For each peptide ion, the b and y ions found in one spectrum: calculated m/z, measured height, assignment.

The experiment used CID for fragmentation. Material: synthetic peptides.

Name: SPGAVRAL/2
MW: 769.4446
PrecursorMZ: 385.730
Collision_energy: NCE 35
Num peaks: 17
132.10 3 y1
185.09 25 b2
203.14 1 y2
242.11 10 b3
284.66 3 b6++
293.69 5 y6++
313.15 20 b4
320.18 40 b7++
342.21 100 y7++
359.24 13 y3
412.22 5 b5
458.31 47 y4
529.35 13 y5
568.32 3 b6
586.37 79 y6
639.36 6 b7
683.42 3 y7

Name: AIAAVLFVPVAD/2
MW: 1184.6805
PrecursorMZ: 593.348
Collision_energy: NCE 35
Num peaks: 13
205.08 2 y2
327.20 6 b4
401.20 34 y4
426.27 55 b5
500.27 32 y5
539.36 11 b6
647.34 10 y6
686.42 29 b7
760.42 100 y7
785.49 32 b8
859.49 3 y8
981.61 5 b10
1052.65 4 b11

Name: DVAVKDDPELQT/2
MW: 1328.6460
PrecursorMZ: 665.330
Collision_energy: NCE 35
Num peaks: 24
215.10 8 b2
248.12 10 y2
286.14 14 b3
361.21 5 y3
385.21 16 b4
485.23 3 b9++
490.25 3 y4
513.30 6 b5
541.77 32 b10++
558.28 26 y10++
587.30 25 y5
605.80 100 b11++
607.82 5 y11++
628.33 4 b6
702.33 2 y6
743.36 32 b7
817.36 6 y7
840.41 6 b8
945.45 26 y8
969.45 32 b9
1044.52 8 y9
1082.54 62 b10
1115.56 11 y10
1210.59 2 b11

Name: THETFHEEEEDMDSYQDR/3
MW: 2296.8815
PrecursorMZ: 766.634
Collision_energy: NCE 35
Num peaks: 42
239.11 10 b2
290.15 5 y2
368.16 11 b3
377.17 4 b6++
418.20 10 y3
441.69 9 b7++
457.69 2 y7++
469.20 2 b4
506.21 17 b8++
515.20 3 y8++
570.73 17 b9++
579.72 3 y9++
581.27 20 y4
616.27 6 b5
635.25 37 b10++
644.24 6 y10++
668.30 53 y5
692.77 100 b11++
753.33 8 b6
758.29 39 b12++
773.29 2 y12++
783.33 56 y6
815.80 48 b13++
841.82 9 y13++
859.32 15 b14++
882.37 5 b7
914.37 36 y7
915.35 19 y14++
940.85 5 b15++
965.87 21 y15++
1004.88 11 b16++
1011.42 7 b8
1029.39 30 y8
1030.39 78 y16++
1062.39 7 b17++
1140.46 7 b9
1158.44 12 y9
1269.50 4 b10
1287.48 9 y10
1384.53 3 b11
1416.52 4 y11
1545.56 1 y12

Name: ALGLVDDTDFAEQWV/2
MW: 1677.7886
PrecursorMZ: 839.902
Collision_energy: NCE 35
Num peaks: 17
304.17 25 y2
432.22 17 y3
454.30 17 b5
561.27 21 y4
569.33 4 b6
632.30 17 y5
684.36 8 b7
779.37 21 y6
785.40 12 b8
894.40 12 y7
900.43 21 b9
1047.50 38 b10
1118.54 46 b11
1225.50 17 y10
1247.58 54 b12
1324.57 8 y11
1375.64 100 b13

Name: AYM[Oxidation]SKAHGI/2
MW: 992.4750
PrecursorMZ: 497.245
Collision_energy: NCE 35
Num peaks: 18
189.12 10 y2
235.11 32 b2
326.18 16 y3
334.66 3 b6++
380.19 100 y7++
382.14 17 b3
397.22 21 y4
403.19 66 b7++
431.70 46 b8++
461.73 42 y8++
469.18 17 b4
525.31 13 y5
597.27 5 b5
612.35 67 y6
668.31 7 b6
759.38 64 y7
805.37 24 b7
862.39 2 b8

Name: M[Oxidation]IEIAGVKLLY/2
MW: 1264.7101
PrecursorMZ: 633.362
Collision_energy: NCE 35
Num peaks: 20
182.08 7 y1
261.13 16 b2
295.17 19 y2
390.17 30 b3
408.25 6 y3
429.74 4 b8++
438.78 4 y8++
486.28 69 b9++
503.25 32 b4
536.34 63 y4
542.83 100 b10++
574.29 38 b5
692.43 61 y6
730.38 77 b7
763.47 49 y7
858.48 13 b8
876.56 27 y8
971.56 65 b9
1005.60 26 y9
1084.64 57 b10